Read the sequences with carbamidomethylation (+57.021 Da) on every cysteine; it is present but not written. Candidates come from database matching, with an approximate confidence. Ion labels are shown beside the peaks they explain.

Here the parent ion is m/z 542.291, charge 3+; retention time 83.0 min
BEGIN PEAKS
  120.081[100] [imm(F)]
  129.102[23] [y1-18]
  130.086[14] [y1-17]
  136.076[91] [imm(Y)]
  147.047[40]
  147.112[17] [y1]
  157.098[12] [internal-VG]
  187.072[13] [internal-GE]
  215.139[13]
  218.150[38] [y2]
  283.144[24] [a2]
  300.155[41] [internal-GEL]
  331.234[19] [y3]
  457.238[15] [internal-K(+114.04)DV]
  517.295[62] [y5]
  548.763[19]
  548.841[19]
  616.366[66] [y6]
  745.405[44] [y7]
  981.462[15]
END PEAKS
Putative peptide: FYK(+114.04)DVLEVGELAK
Certainty: very high
Other candidates: nothing close
Elemental formula: C75H117N17O23
Theoretical neutral mass: 1623.8508 Da
Protein's organism: Homo sapiens
Precursor neutral mass: 1623.851 Da

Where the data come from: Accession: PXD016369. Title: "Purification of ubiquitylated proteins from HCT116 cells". organism=Homo sapiens. Conditions of this sample: strain: HCT116; material: cells; health: colon carcinoma; treatment: untreated; dose: 0 M; time: 0 min; extract: di-Gly peptide enrichment of TUBE-captured ubiquitylated proteins. Enzymatic digestion was performed using trypsin. Analysis was carried out on Q Exactive.